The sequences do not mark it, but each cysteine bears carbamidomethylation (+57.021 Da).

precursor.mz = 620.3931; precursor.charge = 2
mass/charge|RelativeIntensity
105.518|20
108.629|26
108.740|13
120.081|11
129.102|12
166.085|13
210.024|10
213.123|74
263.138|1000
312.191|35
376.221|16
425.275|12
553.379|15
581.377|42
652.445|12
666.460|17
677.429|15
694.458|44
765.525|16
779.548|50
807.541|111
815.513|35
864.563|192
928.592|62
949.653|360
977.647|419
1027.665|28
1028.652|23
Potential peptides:
* [Acetyl]-AVVIRLLGLPF: almost certain
Molecular formula: C61H102N14O13
Precursor mass error: -2.8 ppm
Share of listed intensity explained: 95%
Bond coverage: 9 of 10
Observed mass: 1238.772 Da
Peak annotations: 166.085 -> y1 | 263.138 -> y2 | 376.221 -> y3 | 815.513 -> y7 | 928.592 -> y8 | 1027.665 -> y9 | 213.123 -> b2 | 312.191 -> b3 | 425.275 -> b4 | 581.377 -> b5 | 694.458 -> b6 | 807.541 -> b7 | 864.563 -> b8 | 977.647 -> b9 | 677.429 -> b6-NH3 | 553.379 -> a5 | 666.460 -> a6 | 779.548 -> a7 | 949.653 -> a9 | 120.081 -> F immonium

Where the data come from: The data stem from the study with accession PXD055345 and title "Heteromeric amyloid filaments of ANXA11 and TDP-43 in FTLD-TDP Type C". The sample derives from Homo sapiens. Experimental condition: material: prefrontal cortex, sarkosyl-insoluble filament extract; clinical group: FTLD-TDP type C; extract: sarkosyl-insoluble, chymotrypsin digest; fraction: 5. The peptides come from proteins digested with chymotrypsin. The instrument was Q Exactive Plus, and the fragmentation method was HCD.